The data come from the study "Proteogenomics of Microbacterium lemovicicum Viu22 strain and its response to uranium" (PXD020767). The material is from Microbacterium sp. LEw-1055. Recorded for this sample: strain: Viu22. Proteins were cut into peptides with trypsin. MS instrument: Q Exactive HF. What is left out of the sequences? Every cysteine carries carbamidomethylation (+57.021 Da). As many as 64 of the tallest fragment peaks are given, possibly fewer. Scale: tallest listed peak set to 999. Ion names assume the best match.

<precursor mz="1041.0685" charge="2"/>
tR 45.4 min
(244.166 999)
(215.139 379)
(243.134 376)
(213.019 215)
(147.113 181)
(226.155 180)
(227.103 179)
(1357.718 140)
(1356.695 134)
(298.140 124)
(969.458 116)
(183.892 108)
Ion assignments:
147.113 y1
215.139 a2
226.155 y2-H2O
227.103 int PE
243.134 b2
244.166 y2
298.140 int PEA
1356.695 b12
Suggested sequence: EIVTEISRNEGKPEAALPK
Certainty: weak, 60%
Observed mass: 2080.122 Da